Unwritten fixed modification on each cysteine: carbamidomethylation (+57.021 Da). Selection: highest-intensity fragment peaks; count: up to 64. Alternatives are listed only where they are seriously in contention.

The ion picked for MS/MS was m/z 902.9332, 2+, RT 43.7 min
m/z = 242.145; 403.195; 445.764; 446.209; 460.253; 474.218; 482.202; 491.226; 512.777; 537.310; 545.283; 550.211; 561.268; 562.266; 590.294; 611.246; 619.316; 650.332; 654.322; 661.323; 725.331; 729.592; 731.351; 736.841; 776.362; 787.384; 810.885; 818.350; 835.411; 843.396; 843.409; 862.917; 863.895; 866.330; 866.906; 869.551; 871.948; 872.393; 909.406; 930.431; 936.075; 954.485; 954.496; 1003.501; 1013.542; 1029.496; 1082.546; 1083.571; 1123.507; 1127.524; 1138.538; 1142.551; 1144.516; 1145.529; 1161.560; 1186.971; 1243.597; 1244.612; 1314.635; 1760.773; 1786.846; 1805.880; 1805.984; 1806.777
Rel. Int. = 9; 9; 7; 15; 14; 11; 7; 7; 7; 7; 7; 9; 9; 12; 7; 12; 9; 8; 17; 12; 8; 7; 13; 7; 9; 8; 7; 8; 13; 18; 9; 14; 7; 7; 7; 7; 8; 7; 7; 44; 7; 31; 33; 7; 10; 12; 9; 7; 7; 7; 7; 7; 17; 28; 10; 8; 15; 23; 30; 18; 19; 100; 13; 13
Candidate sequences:
1) AANSFAVDVSGYYTSPR | confident, 99%
Elemental formula: C80H117N21O27 | Calculated monoisotopic mass: 1803.8428 Da | Error: +5.0 ppm | Intensity explained: 24% | Cleavages seen: 8 of 16 | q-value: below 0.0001 | Species: Chryseobacterium nematophagum | Measured neutral mass: 1803.852 Da
Peak labels:
- y4, 460.253
- y7, 843.396
- y8, 930.431
- y9, 1029.496
- y10, 1144.516
- y11, 1243.597
- y12, 1314.635
- y13^2, 731.351
- b5, 491.226
- b6, 562.266
- b7, 661.323
- b8, 776.362

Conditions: Taxon: Chryseobacterium nematophagum. Sample conditions: material: culture supernatant (secreted proteins); genotype: wild type; time: overnight culture; extract: TCA precipitation. The peptides result from digestion with trypsin. Mass spectrometer used: timsTOF HT.